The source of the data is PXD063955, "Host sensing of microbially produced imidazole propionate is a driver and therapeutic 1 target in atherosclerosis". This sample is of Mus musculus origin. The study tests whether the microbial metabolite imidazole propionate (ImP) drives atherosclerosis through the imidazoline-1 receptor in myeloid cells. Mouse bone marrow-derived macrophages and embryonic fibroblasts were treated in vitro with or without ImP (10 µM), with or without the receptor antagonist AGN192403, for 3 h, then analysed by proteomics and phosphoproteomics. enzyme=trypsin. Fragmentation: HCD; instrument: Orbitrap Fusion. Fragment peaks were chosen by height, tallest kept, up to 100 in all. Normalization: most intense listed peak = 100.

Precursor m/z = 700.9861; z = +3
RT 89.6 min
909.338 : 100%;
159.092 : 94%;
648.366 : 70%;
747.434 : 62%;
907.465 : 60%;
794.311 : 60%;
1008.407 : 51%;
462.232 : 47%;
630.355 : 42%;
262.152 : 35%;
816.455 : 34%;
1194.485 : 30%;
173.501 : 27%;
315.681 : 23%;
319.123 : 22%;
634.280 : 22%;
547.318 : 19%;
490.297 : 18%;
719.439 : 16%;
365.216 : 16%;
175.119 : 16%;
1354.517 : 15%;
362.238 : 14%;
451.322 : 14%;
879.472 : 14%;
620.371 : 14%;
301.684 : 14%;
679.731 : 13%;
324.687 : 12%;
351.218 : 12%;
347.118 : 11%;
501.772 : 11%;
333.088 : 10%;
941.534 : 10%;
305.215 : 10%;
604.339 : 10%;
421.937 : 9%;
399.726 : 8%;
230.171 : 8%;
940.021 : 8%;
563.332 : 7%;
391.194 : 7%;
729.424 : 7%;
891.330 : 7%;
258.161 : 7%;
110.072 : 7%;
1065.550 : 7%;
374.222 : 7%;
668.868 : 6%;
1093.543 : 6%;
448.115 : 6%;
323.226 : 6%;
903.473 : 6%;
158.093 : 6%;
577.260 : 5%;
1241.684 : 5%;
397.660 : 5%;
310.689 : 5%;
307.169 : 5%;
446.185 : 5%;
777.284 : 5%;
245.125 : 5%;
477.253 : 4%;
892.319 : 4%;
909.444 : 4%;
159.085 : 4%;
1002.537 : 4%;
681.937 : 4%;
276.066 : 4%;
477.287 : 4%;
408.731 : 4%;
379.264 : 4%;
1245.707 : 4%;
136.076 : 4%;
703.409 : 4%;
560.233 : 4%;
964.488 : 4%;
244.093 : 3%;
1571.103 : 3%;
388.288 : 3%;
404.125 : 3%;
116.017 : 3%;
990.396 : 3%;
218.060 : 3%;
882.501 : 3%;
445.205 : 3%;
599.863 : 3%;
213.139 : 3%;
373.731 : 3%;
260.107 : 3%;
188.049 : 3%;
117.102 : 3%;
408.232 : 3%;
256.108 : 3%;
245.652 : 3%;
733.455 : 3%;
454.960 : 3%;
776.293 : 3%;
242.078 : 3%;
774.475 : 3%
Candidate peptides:
- [TMTpro]-GQGTVC[Carbamidomethyl]WVDC[Carbamidomethyl]GDAESR	confident
Elemental formula: C79[13C]7H134N24[15N]2O31S2
Precursor error: +1.9 ppm
Explained intensity: 71%
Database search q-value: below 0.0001
Protein match: Protein disulfide-isomerase A5 (Pdia5, Q921X9)
Taxon: Mus musculus
Neutral mass: 2099.936 Da
Order not shown by the fragments: none
Assignments:
175.119	y1 +R
262.152	y2 +S
391.194	y3 +E
462.232	y4 +A
577.260	y5 +D
634.280	y6 +G
794.311	y7 +C[Carbamidomethyl]
397.660	y7^2
909.338	y8 +D
1008.407	y9 +V
1194.485	y10 +W
1354.517	y11 +C[Carbamidomethyl]
362.238	b1 +[TMTpro]-G
490.297	b2 +Q
547.318	b3 +G
648.366	b4 +T
747.434	b5 +V
907.465	b6 +C[Carbamidomethyl]
1093.543	b7 +W
158.093	y1-NH3
245.125	y2-NH3
445.205	y4-NH3
560.233	y5-NH3
777.284	y7-NH3
891.330	y8-H2O
892.319	y8-NH3
990.396	y9-H2O
630.355	b4-H2O
729.424	b5-H2O
620.371	a4
719.439	a5
879.472	a6
1065.550	a7
218.060	int(C[Carbamidomethyl]G)
244.093	int(GDA)
260.107	int(VC[Carbamidomethyl])
276.066	int(DC[Carbamidomethyl])
319.123	int(C[Carbamidomethyl]W-CO)
333.088	int(DC[Carbamidomethyl]G)
347.118	int(C[Carbamidomethyl]W)
404.125	int(C[Carbamidomethyl]GDA)
446.185	int(VC[Carbamidomethyl]W)
448.115	int(DC[Carbamidomethyl]GD)
159.092	imm(W)
305.215	whole tag